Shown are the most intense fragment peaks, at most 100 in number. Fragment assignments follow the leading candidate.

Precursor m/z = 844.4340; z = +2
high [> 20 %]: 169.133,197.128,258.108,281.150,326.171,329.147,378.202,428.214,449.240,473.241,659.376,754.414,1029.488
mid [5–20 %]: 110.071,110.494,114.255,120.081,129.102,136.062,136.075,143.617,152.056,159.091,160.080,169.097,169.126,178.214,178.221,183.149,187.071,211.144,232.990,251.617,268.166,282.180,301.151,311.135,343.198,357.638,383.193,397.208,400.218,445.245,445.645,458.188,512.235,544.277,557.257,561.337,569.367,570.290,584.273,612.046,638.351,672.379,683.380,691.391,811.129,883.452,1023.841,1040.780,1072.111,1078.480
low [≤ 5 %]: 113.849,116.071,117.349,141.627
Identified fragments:
- immonium F, 120.081
- immonium Y, 136.075
- b2, 187.071
- b3, 258.108
- int APV, 268.166
- y2, 281.150
- int PIA, 282.180
- a4, 301.151
- b4-H2O, 311.135
- int VEP, 326.171
- b4, 329.147
- y3, 378.202
- int AVEP, 397.208
- a5, 400.218
- b5, 428.214
- y4, 449.240
- int PIDF, 473.241
- b6, 557.257
- int PIDFP, 570.290
- y6, 659.376
- int PIDFPI, 683.380
- b10, 1029.488
Call: ADAAVEPIDFPIAPVY
Chance of being right: 99%
Mods: none
Molecular formula: C80H118N16O24
Matched intensity: 46%
Cleavages seen: 9 of 15
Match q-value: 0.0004
Protein's organism: Homo sapiens
Measured neutral mass: 1686.853 Da

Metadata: Biological source: Homo sapiens. The peptides were measured without protease digestion. Spectra were recorded on Orbitrap Fusion Lumos using HCD fragmentation.